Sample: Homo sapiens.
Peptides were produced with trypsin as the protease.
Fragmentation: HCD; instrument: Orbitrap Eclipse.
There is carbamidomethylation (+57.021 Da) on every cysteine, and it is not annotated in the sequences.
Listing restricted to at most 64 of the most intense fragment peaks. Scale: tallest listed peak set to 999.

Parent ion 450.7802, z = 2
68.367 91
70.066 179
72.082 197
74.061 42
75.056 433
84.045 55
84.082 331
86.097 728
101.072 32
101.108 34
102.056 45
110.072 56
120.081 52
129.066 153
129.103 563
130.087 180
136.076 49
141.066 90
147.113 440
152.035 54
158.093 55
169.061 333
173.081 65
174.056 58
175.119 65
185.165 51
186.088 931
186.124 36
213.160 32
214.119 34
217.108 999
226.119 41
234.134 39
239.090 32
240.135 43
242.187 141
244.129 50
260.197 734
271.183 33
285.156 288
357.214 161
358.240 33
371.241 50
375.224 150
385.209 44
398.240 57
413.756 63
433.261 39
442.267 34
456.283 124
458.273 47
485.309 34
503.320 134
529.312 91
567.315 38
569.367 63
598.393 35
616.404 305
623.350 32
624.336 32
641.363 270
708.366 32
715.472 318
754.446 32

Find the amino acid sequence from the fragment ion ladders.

Converting the precursor at m/z 450.7802 (2+) to neutral mass gives 899.546 Da.

y ions read from the C-terminal end; the starting point is water plus a proton (19.018):
y1 147.113: +128.095 = K
y2 260.197: +113.084 = L/I
y3 375.224: +115.027 = D
y4 503.320: +128.096 = K
y5 616.404: +113.084 = L/I
y6 715.472: +99.068 = V
Subtract the last y ion from the whole peptide (MH+): 185.08 = a gap (could be A + N, or G + Q, in either order)

b ions, from the N-terminus, starting at a proton (1.007):
b2 186.088: +185.081 = a gap (could be A + N, or G + Q, in either order)
b3 285.156: +99.068 = V
b4 398.240: +113.084 = L/I
b6 641.363: +243.123 = a gap (could be D + K, or R + S, in either order)
b7 754.446: +113.083 = L/I
Going from the last b ion to the whole peptide (MH+ minus water): 128.10 = K

Result: [gap 185.081]VLKDLK, incomplete where a mass is shown. Mass does not tell L from I, so L stands for either.

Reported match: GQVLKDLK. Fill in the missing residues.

185.081 Da is GQ, whose residues add up to 185.080.
Whole peptide: calculated 899.544 Da, measured 899.546.

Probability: 99%
Assignments:
- imm. V, 72.082
- imm. Q-NH3, 84.045
- imm. K-NH3, 84.082
- imm. L/I, 86.097
- imm. Q, 101.072
- imm. K, 101.108
- y1-H2O, 129.103
- y1-NH3, 130.087
- y1, 147.113
- a2, 158.093
- b2-NH3, 169.061
- int(VL-CO), 185.165
- b2, 186.088
- int(VL), 213.160
- y2-H2O, 242.187
- int(KD), 244.129
- y2, 260.197
- b3, 285.156
- y3-H2O, 357.214
- y6^2, 358.240
- y3, 375.224
- b4, 398.240
- y7-NH3^2, 413.756
- prec-NH3^2, 442.267
- int(VLKD), 456.283
- y4-H2O, 485.309
- y4, 503.320
- y5-H2O, 598.393
- y5, 616.404
- b6-H2O, 623.350
- b6-NH3, 624.336
- b6, 641.363
- y6, 715.472
- b7, 754.446